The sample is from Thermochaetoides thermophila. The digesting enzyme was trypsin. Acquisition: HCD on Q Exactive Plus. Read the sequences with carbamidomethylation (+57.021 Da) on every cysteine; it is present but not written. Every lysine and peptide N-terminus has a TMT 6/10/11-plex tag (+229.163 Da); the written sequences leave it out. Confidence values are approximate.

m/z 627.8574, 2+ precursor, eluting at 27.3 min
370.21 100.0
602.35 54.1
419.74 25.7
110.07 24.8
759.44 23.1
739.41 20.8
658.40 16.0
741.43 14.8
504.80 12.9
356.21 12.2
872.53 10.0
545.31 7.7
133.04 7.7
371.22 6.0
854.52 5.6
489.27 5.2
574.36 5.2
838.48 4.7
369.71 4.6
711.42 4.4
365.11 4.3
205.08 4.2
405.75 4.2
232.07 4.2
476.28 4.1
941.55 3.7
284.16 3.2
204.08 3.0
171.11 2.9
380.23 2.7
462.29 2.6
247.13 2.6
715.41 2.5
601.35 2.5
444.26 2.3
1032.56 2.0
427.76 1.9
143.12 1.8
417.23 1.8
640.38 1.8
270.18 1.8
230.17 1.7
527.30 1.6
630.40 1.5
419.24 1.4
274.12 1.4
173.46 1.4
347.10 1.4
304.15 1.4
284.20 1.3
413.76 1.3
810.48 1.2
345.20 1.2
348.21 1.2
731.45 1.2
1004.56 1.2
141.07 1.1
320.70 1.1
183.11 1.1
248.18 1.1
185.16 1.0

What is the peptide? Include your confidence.
1. AMGLHVIGID, probability 98%

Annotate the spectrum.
[(110.07, "H immonium"), (143.12, "int. GL-CO"), (171.11, "int. GL"), (230.17, "intact tag"), (247.13, "y2"), (270.18, "int. VIG"), (284.20, "int. IGI"), (304.15, "y3"), (370.21, "b5²⁺"), (417.23, "y4"), (419.74, "b6²⁺"), (476.28, "b7²⁺"), (489.27, "b3"), (504.80, "b8²⁺"), (574.36, "a4"), (602.35, "b4"), (711.42, "a5"), (739.41, "b5"), (810.48, "a6"), (838.48, "b6")]